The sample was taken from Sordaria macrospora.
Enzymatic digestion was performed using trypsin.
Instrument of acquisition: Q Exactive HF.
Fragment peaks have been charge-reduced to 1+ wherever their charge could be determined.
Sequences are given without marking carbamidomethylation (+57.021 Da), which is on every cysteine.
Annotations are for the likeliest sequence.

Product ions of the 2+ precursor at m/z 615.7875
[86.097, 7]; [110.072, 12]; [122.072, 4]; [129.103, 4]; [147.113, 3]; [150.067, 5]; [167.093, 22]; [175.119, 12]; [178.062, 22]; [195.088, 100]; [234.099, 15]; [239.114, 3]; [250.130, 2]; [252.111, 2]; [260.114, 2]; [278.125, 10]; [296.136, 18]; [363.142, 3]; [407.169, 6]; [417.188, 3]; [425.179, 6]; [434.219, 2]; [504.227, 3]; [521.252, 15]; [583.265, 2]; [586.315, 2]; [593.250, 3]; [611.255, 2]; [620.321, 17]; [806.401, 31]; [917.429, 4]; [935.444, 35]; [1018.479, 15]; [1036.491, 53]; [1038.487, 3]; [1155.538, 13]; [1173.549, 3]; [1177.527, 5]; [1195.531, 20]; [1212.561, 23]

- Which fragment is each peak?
    110.072 H immonium
  167.093 a_2
  175.119 y_1
  195.088 b_2
  239.114 internal-HT
  278.125 b_3-H2O
  296.136 b_3
  407.169 b_4-H2O
  425.179 b_4
  434.219 y_3
  504.227 y_4-NH3
  521.252 y_4
  583.265 a_5
  593.250 b_5-H2O
  611.255 b_5
  620.321 y_5
  806.401 y_6
  917.429 y_7-H2O
  935.444 y_7
  1018.479 y_8-H2O
  1036.491 y_8
  1155.538 y_9-H2O
  1173.549 y_9

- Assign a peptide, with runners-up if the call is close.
  - GHTEWVSCVR, 0.99

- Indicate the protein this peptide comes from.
  Guanine nucleotide-binding protein subunit beta-like protein (SMACR_07639, A0A8S9A073), residues 146 to 155.